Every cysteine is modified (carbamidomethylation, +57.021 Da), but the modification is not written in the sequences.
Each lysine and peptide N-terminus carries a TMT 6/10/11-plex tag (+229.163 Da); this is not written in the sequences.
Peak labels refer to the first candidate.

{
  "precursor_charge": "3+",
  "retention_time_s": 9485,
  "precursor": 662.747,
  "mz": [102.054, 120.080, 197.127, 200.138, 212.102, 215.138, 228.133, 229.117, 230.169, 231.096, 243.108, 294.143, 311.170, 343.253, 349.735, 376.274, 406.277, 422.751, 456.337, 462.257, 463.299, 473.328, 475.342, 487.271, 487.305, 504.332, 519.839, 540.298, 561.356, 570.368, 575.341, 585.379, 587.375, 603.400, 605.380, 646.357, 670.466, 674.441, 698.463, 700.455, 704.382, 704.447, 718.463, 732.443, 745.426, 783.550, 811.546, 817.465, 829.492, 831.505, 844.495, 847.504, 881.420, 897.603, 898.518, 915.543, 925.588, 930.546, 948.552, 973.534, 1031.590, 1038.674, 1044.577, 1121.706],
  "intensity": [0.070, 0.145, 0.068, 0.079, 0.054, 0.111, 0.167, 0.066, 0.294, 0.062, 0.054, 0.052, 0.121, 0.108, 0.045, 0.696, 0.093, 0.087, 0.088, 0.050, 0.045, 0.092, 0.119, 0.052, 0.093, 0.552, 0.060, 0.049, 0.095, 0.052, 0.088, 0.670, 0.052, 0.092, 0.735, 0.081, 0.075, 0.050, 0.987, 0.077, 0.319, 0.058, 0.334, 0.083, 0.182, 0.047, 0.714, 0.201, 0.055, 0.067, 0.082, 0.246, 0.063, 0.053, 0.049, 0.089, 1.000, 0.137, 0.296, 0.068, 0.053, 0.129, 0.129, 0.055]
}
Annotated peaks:
* 376.274 = y1
* 504.332 = y2
* 605.380 = y3
* 718.463 = y4
* 847.504 = y5
* 948.552 = y6
* 343.253 = b1
* 456.337 = b2
* 585.379 = b3
* 698.463 = b4
* 811.546 = b5
* 925.588 = b6
* 1038.674 = b7
* 487.305 = y2-NH3
* 587.375 = y3-H2O
* 700.455 = y4-H2O
* 829.492 = y5-H2O
* 930.546 = y6-H2O
* 1121.706 = b8-H2O
* 670.466 = a4
* 783.550 = a5
* 197.127 = IT-H2O internal
* 200.138 = LN-CO internal
* 215.138 = IT internal
* 228.133 = LN internal
* 231.096 = TE internal
* 102.054 = imm E
* 230.169 = intact tag
Call: IIELLNITELTQK
Confidence: 99%
Chemical formula: C85[13C]8H162N18[15N]2O26 | Calculated mass: 1985.2178 Da | Explained intensity: 72% | Bonds covered: 12 of 12 | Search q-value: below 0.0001 | Source protein: Signal transducer and activator of transcription (STAT1, A0ABI7ZKF4) | Species: Felis catus | Residues the ladder does not order: none

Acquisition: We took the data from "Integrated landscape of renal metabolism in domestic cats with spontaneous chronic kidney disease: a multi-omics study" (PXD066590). The sample was sourced from Felis catus. The sample: material: kidney cortex. Protein digestion was performed with trypsin. MS used: Orbitrap Fusion Lumos.